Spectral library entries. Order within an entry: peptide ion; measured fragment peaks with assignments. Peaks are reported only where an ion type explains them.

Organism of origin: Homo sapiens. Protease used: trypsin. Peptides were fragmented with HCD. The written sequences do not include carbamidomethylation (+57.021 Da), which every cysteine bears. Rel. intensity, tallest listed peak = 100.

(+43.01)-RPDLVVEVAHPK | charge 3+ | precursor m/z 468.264
102.06, 11.9 Imm-E
110.07, 54.6 Imm-H
129.10, 29.8 y1-18
130.09, 11.3 y1-17
143.12, 5.1 internal-VA-28
147.11, 16.2 y1
171.11, 4.8 internal-VA
181.11, 5.6 internal-AH-28
200.11, 6.5 b1
201.12, 10.0 internal-DL-28
209.10, 9.0 internal-AH
226.16, 5.1 y2-18
229.12, 9.5 internal-DL
235.12, 5.4 internal-HP
244.17, 37.4 y2
308.17, 16.7 internal-VAH
331.68, 6.0 y6-18^2
363.21, 4.3 y3-18
381.22, 10.9 y3
395.17, 4.1 b3-17
412.19, 71.6 b3
437.21, 16.0 internal-EVAH
452.26, 10.3 y4
497.28, 4.6 a4
508.25, 32.7 b4-17
525.28, 100.0 b4
551.33, 23.5 y5
596.35, 13.0 a5
607.32, 5.4 b5-17
624.35, 67.6 b5
662.36, 10.9 y6-18
680.37, 30.3 y6
723.42, 8.8 b6
779.44, 17.2 y7
852.45, 5.6 b7
Est. probability: 0.99

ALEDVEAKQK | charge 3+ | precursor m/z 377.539
129.10, 60.8 y1-18
130.09, 8.7 y1-17
147.11, 27.3 y1
157.13, 100.0 a2
185.13, 10.8 b2
258.14, 8.2 y2-17
275.17, 12.2 y2
344.14, 8.2 internal-EDV
351.71, 12.6 y6^2
403.26, 7.7 y3
409.22, 10.1 y7^2
411.18, 7.1 b4-18
464.74, 68.1 y8-18^2
473.74, 10.9 y8^2
474.30, 33.9 y4
585.33, 8.9 y5-18
603.35, 42.4 y5
702.41, 10.5 y6
817.44, 15.1 y7
Est. probability: 0.99

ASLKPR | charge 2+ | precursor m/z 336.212
131.08, 13.1 a2
159.08, 21.5 b2
175.12, 16.9 y1
242.19, 5.4 internal-LK
254.15, 6.0 b3-18
255.14, 6.6 y2-17
257.18, 21.4 y4^2
272.17, 89.2 y2
291.69, 4.8 y5-18^2
300.69, 100.0 y5^2
327.21, 29.9 p-18^2
400.26, 86.6 y3
513.35, 71.8 y4
600.38, 28.6 y5
Est. probability: 0.99

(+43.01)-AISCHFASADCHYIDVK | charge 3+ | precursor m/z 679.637
110.07, 81.1 Imm-H
115.05, 10.6 b1
120.08, 25.1 Imm-F
129.10, 76.3 y1-18
130.09, 50.0 y1-17
133.04, 10.1 Imm-C(cam)
136.08, 18.6 Imm-Y
147.11, 100.0 y1
200.14, 5.6 a2
201.12, 4.5 internal-IS
228.13, 19.4 b2
228.17, 9.1 y2-18
246.18, 91.8 y2
257.14, 5.2 internal-HF-28
270.10, 4.6 internal-CH-28
285.13, 9.8 internal-HF
297.16, 6.3 b3-18
298.10, 17.2 internal-CH
315.17, 5.6 b3
361.21, 10.5 y3
385.13, 12.3 internal-SCH
392.18, 5.5 internal-YID
461.16, 4.8 internal-CHY
467.73, 5.2 y7^2
474.29, 11.9 y4
529.24, 9.8 internal-HYID
532.20, 6.1 internal-SCHF
604.27, 5.4 y10^2
612.26, 6.7 b5
637.36, 13.2 y5
700.78, 6.0 b12^2
701.28, 6.8 b12^2 M+1
759.32, 7.1 b6
774.41, 4.9 y6
781.86, 9.1 y13^2
830.35, 4.9 b7
896.37, 7.8 b15^2
905.39, 6.9 y15^2
1103.46, 5.6 b10
1207.54, 5.2 y10
1263.49, 4.7 b11
1278.58, 7.5 y11
1425.65, 5.4 y12
Est. probability: 0.99

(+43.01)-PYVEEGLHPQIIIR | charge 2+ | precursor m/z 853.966
141.07, 18.9 b1
175.12, 11.0 y1
201.12, 4.5 internal-VE-28
226.12, 2.9 internal-PQ
229.12, 4.3 internal-VE
276.13, 12.6 a2
288.20, 5.4 y2
304.13, 55.1 b2
316.11, 2.2 internal-EEG
339.20, 3.3 internal-PQI
358.16, 2.6 internal-VEE
375.20, 7.9 a3
401.29, 8.3 y3
403.20, 38.2 b3
415.18, 4.0 internal-VEEG
438.77, 4.0 y7^2
514.37, 3.1 y4
523.83, 4.6 y9^2
532.24, 14.5 b4
588.35, 5.4 y10^2
642.43, 2.6 y5
652.87, 6.4 y11^2
661.28, 5.2 b5
702.41, 12.1 y12^2
718.30, 17.7 b6
739.48, 100.0 y6
783.94, 4.8 y13^2
784.44, 5.7 y13^2 M+1
844.96, 3.4 p-18^2
845.47, 4.4 p-18^2 M+1
876.54, 47.5 y7
940.46, 3.9 a8
968.45, 13.9 b8
989.63, 9.6 y8
1046.65, 32.0 y9
1175.69, 25.6 y10
1286.73, 3.7 y11-18
1304.73, 41.7 y11
1403.80, 12.2 y12
1532.81, 2.1 b13
Est. probability: 0.99